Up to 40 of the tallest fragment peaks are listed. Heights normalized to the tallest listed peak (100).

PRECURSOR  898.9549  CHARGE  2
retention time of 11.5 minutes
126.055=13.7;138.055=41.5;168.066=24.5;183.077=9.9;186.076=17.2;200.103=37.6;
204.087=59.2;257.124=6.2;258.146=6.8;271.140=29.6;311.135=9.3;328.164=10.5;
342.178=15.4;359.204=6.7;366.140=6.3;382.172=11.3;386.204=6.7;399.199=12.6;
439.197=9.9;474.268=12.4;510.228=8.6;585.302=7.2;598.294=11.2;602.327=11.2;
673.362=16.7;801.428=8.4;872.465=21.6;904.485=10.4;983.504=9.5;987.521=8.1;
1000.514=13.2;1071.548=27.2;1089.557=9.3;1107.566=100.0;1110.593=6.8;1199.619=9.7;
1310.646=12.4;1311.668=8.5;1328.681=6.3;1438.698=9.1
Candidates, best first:
1. AQAAQQQAQAQAQAQQK, 99%
Modifications: none | Chemical formula: C72H121N27O27 | Calculated monoisotopic mass: 1795.8925 Da | Precursor error: +1.5 ppm | Explained intensity: 46% | Bonds covered: 11 of 16 | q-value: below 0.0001 | Neutral mass: 1795.895 Da | Residues whose order the peaks leave open: A1-Q2, A14-K17
Assigned peaks: [(474.27, "y4+"), (602.33, "y5+"), (673.36, "y6+"), (801.43, "y7+"), (872.47, "y8+"), (1000.51, "y9+"), (1071.55, "y10+"), (1199.62, "y11+"), (200.10, "b2+"), (271.14, "b3+"), (342.18, "b4+"), (598.29, "b6+"), (258.15, "y2-NH3+"), (386.20, "y3-NH3+"), (585.30, "y5-NH3+"), (983.50, "y9-NH3+"), (1310.65, "y12-NH3+"), (1438.70, "y13-NH3+"), (183.08, "b2-NH3+"), (257.12, "internal-QQ"), (328.16, "internal-AQQ"), (399.20, "internal-QAAQ")]

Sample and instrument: Peptides were produced with trypsin as the protease. Which fragmentation method? HCD.